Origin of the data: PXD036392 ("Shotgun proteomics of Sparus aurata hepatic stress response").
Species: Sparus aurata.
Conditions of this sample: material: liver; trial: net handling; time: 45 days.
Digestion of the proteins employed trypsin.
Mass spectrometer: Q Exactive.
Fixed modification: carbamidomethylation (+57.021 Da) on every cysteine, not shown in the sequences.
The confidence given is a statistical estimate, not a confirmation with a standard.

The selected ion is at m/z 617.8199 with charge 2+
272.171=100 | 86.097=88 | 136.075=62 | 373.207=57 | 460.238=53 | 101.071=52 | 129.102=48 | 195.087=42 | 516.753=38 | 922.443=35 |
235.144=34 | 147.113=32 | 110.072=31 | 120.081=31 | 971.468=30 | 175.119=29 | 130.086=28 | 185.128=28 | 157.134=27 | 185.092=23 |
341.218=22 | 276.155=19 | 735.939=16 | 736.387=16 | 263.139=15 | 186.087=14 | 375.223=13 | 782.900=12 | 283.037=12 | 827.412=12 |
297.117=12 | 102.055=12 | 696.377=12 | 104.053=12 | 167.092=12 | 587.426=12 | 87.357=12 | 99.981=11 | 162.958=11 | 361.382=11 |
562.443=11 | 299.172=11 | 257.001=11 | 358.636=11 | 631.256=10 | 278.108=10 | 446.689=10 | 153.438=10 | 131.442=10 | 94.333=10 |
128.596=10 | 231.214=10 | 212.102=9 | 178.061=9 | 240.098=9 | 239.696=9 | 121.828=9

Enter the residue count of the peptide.
Residues: 11.

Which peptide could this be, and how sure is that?
LAQGEYISPEK
Estimated probability: 99%

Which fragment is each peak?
[(86.097, "imm. L/I"), (101.071, "imm. Q"), (102.055, "imm. E"), (129.102, "y(1)-H2O+"), (130.086, "y(1)-NH3+"), (136.075, "imm. Y"), (147.113, "y(1)+"), (157.134, "a(2)+"), (185.128, "b(2)+"), (276.155, "y(2)+"), (373.207, "y(3)+"), (460.238, "y(4)+"), (516.753, "y(9)-H2O++"), (736.387, "y(6)+"), (922.443, "y(8)+")]

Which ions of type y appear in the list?
y1, y2, y3, y4, y6 and y8.

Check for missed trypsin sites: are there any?
Missed cleavages: none.

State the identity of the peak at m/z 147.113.
m/z 147.113 is identified as y(1)+, representing the last residue (K), charge 1+.